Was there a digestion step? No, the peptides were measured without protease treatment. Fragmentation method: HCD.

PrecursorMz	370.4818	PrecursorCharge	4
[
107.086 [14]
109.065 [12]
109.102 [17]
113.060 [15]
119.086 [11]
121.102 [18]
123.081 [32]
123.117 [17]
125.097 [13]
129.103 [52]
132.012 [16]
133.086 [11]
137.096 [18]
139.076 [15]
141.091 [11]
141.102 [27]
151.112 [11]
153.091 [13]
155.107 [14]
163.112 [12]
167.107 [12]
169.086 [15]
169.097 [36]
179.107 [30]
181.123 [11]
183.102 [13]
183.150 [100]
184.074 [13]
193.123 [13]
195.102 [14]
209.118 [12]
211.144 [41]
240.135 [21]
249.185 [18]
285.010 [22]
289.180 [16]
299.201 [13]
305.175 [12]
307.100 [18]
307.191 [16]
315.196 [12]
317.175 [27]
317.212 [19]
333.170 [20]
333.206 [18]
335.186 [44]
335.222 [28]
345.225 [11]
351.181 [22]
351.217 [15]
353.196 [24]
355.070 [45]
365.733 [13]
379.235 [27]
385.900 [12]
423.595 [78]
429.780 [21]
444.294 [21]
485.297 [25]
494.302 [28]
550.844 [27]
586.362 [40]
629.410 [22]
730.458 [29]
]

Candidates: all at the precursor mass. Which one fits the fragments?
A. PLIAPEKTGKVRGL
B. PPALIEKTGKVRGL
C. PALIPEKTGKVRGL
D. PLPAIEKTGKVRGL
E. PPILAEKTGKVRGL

Chosen: D (PLPAIEKTGKVRGL).

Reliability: 99%
Interpreted peaks: 183.15 is a2, 211.14 is b2, 345.23 is y3, 365.73 is y7++, 379.24 is b4, 423.60 is y12+++, 429.78 is y8++, 444.29 is y4, 485.30 is y9-H2O++, 494.30 is y9++, 550.84 is y10++, 586.36 is y11++, 629.41 is y6, 730.46 is y7